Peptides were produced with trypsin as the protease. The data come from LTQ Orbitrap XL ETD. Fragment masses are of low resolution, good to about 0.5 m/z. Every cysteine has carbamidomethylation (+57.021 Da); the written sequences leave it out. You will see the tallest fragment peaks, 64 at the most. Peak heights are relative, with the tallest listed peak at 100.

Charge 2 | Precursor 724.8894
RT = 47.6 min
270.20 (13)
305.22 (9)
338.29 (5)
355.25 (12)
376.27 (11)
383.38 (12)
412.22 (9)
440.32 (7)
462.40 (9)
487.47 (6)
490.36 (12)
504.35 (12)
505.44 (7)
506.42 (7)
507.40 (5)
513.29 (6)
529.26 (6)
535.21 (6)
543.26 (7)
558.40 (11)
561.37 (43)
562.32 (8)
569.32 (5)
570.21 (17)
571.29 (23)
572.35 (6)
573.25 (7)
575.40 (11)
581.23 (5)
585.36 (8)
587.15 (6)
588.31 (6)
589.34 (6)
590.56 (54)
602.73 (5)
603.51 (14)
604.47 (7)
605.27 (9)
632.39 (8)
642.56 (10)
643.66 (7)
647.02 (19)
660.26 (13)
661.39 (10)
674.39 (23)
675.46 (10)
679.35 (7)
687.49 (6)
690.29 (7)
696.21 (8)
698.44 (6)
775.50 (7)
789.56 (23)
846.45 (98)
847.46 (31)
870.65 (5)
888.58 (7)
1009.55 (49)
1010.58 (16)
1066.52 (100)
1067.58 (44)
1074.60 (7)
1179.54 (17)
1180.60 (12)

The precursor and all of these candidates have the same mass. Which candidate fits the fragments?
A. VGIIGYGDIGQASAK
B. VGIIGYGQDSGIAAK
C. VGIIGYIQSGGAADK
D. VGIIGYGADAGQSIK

Best fit: A

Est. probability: 99%
Fragment assignments: 1066.52 = y11 | 846.45 = y9 | 590.56 = y12²⁺ | 1009.55 = y10 | 1067.58 = y11 isotope | 561.37 = y6 | 847.46 = y9 isotope | 789.56 = y8 | 674.39 = y7 | 647.02 = y13²⁺ | 1179.54 = y12 | 1010.58 = y10 isotope | 603.51 = b6 | 270.20 = b3 | 504.35 = y5 | 355.25 = a4 | 383.38 = b4 | 1180.60 = y12 isotope | 575.40 = a6 | 376.27 = y4 | 675.46 = y7 isotope | 305.22 = y3 | 632.39 = a7 | 585.36 = b6-H2O | 562.32 = y6 isotope | 775.50 = b8 | 440.32 = b5 | 604.47 = b6 isotope | 543.26 = y6-H2O | 888.58 = b9 | 870.65 = b9-H2O